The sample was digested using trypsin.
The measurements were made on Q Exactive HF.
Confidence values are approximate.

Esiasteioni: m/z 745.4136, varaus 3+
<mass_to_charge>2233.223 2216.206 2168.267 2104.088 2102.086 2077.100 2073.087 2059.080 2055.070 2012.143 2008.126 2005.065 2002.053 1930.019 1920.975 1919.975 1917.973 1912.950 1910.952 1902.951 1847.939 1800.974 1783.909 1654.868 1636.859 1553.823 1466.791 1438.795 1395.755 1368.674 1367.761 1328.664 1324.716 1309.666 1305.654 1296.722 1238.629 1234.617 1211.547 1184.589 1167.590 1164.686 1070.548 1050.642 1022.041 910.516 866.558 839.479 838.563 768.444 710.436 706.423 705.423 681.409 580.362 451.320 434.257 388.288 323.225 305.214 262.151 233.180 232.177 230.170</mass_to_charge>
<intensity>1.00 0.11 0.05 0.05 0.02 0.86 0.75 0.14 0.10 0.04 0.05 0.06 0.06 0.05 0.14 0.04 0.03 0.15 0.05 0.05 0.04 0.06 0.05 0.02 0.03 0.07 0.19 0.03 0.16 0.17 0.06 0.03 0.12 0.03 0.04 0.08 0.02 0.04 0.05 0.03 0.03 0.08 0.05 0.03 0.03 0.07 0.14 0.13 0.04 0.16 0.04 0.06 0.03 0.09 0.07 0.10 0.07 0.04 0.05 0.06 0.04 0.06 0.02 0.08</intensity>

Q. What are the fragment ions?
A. 305.214 is tag ion, 434.257 is b1, 451.320 is y1, 580.362 is y2, 681.409 is y3, 768.444 is y4, 838.563 is a2, 839.479 is y5, 866.558 is b2, 910.516 is y6, 1050.642 is b4, 1070.548 is y7, 1164.686 is b5, 1184.589 is y8, 1296.722 is a6, 1324.716 is b6, 1367.761 is a7, 1368.674 is y10, 1395.755 is b7, 1438.795 is a8, 1466.791 is b8, 1553.823 is b9, 1636.859 is b10-18, 1654.868 is b10, 1783.909 is b11, 1800.974 is y11

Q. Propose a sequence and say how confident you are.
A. {"[+304.2071]-EK[+304.2071]PSNC[+57.0215]AASTEK[+304.2071]": "99%"}

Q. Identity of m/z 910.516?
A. The annotation at m/z 910.516 is y6, which stands for the last 6 residues (AASTEK), charge 1+.

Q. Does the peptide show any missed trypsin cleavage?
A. No.

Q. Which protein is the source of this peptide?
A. Nuclear receptor subfamily 2 group C member 2 (Nr2c2, P55094), residues 199 to 210; the same sequence is also encoded elsewhere (other genes: 1).